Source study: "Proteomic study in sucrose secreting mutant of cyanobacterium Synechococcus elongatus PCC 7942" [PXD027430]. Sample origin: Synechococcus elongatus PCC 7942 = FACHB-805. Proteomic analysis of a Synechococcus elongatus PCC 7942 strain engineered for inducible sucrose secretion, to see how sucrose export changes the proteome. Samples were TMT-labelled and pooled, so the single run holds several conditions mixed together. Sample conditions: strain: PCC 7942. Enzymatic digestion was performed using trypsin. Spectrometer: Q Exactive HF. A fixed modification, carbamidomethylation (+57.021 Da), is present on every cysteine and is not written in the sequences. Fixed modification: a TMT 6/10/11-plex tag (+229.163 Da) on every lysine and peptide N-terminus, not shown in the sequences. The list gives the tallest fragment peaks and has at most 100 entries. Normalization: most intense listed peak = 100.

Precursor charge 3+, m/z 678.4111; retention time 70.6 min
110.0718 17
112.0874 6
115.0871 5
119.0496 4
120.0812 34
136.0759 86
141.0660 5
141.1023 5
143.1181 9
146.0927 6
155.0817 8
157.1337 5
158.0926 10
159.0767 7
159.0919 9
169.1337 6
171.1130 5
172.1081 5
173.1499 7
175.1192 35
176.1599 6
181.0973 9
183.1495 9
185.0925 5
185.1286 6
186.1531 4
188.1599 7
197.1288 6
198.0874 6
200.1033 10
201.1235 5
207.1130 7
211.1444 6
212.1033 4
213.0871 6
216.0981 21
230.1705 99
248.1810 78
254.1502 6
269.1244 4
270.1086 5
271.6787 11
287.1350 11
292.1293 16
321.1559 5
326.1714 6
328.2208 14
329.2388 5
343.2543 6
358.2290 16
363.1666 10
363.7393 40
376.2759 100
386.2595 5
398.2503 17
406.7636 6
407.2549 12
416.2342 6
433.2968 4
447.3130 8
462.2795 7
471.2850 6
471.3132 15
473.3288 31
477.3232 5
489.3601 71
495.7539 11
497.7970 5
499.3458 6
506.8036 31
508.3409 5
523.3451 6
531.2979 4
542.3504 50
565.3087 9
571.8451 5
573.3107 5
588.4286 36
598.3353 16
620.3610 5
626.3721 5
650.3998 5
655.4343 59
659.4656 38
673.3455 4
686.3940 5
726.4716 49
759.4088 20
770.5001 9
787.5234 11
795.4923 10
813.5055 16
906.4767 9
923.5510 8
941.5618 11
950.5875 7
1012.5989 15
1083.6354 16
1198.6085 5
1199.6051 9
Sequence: QIALASQAAYQAVLK
Conf.: 0.99
Molecular formula: C87[13C]8H159N21[15N]2O25; Calculated mass: 2032.2087 Da; Error: +1.4 ppm; Matched intensity: 55%; Bond coverage: 14 of 14; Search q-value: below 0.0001; Residues whose order the peaks leave open: none
Marked peaks: y1+ 376.2759, y2+ 489.3601, y3+ 588.4286, y4+ 659.4656, y5+ 787.5234, y6+ 950.5875, b1+ 358.2290, b2+ 471.3132, b3+ 542.3504, b4+ 655.4343, b5+ 726.4716, b6+ 813.5055, b7+ 941.5618, b8+ 1012.5989, b9+ 1083.6354, y5-NH3+ 770.5001, b6-H2O+ 795.4923, b7-H2O+ 923.5510, internal-AS-H2O 141.0660, internal-AV-CO 143.1181, internal-IA-CO 157.1337, internal-AS 159.0767, internal-AV 171.1130, internal-QA-CO 172.1081, internal-IA 185.1286, internal-SQ-H2O 198.0874, internal-QA 200.1033, internal-SQ 216.0981, internal-ASQ-H2O 269.1244, internal-ASQ 287.1350, internal-YQ 292.1293, internal-AYQ 363.1666, immonium Y 136.0759, intact tag 230.1705
Probably mixed in: TEALDFLYR, charge 2, m/z 678.87; its peaks: y1+ 175.1192, b3+ 531.2979, y4+ 598.3353, b5+ 759.4088, b6+ 906.4767